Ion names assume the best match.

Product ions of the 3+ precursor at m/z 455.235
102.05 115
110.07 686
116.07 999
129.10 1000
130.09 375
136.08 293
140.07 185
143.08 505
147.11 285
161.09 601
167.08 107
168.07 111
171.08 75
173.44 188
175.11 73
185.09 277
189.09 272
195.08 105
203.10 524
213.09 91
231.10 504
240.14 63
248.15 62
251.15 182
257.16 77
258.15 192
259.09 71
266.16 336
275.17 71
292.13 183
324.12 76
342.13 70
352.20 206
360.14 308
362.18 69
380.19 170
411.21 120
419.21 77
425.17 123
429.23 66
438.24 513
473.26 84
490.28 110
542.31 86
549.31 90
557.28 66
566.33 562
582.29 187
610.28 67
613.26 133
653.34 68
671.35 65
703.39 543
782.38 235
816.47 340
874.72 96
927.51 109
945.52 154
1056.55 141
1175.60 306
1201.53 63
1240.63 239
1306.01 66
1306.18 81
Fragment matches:
m/z 129.10: y1-18
m/z 110.07: immonium H
m/z 161.09: a2
m/z 566.33: y4
m/z 703.39: y5
m/z 203.10: TT internal
m/z 438.24: y3
m/z 231.10: TE internal
m/z 130.09: y1-17
m/z 816.47: y6
m/z 266.16: HK internal
m/z 360.14: TEE internal
m/z 1175.60: y9
m/z 136.08: immonium Y
m/z 147.11: y1
m/z 185.09: TT-18 internal
m/z 189.09: b2
m/z 352.20: y5^2
m/z 258.15: y2-17
m/z 292.13: YQ internal
m/z 251.15: LH internal
m/z 380.19: ELH internal
m/z 945.52: y7
m/z 1056.55: y8-18
m/z 102.05: immonium E
m/z 927.51: y7-18
m/z 213.09: TE-18 internal
m/z 549.31: y4-17
m/z 542.31: LHKY internal
m/z 473.26: y7^2
m/z 257.16: y2-18
m/z 171.08: b2-18
m/z 175.11: TT-28 internal
m/z 259.09: EE internal
m/z 275.17: y2
m/z 342.13: TEE-18 internal
m/z 362.18: ELH-18 internal
m/z 557.28: HKYQ internal
m/z 429.23: HKY internal
Hits:
#1 STTEELHKYQK (0.99)
Elemental formula: C59H94N16O21
Calculated mass: 1362.6779 Da
Matched intensity: 71%
Cleavages seen: 8 of 10
Source protein: Kinesin-like protein KIF20A (KIF20A, O95235)
Observed mass: 1362.683 Da
Order taken from the database: S1-T2, T3-E4

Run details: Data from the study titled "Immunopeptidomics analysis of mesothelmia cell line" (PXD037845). The origin of the sample is Homo sapiens. The peptides were measured without protease digestion. Instrument | Orbitrap Fusion.